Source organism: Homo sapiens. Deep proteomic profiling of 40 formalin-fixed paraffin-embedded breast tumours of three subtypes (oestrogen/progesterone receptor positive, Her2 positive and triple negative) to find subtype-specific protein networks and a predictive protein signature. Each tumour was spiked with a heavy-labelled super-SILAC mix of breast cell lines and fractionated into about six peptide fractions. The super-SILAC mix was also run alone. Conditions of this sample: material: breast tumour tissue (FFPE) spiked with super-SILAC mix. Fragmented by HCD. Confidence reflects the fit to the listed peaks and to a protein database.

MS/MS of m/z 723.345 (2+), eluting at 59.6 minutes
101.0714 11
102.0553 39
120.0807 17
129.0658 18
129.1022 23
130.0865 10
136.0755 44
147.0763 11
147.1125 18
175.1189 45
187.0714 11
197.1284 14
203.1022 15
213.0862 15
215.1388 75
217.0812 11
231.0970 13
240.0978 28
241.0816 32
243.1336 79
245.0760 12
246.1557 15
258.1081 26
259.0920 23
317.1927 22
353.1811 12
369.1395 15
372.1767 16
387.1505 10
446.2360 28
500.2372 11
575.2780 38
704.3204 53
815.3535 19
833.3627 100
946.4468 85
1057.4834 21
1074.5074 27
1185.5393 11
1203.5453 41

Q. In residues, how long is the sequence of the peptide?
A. It has 12 residues.

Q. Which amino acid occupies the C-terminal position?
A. Residue: arginine (R).

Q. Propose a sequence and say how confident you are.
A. LEEQLEEEEAAR [firm, 99%]

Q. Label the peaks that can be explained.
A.
101.0714,immonium Q
102.0553,immonium E
175.1189,y1+
215.1388,a2+
231.0970,EE-CO internal
240.0978,EQ-H2O internal
241.0816,EE-H2O internal
243.1336,b2+
246.1557,y2+
258.1081,EQ internal
259.0920,EE internal
317.1927,y3+
369.1395,EEQ-H2O internal
372.1767,b3+
387.1505,EEQ internal
446.2360,y4+
500.2372,b4+
575.2780,y5+
704.3204,y6+
815.3535,y7-H2O+
833.3627,y7+
946.4468,y8+
1057.4834,y9-NH3+
1074.5074,y9+
1185.5393,y10-H2O+
1203.5453,y10+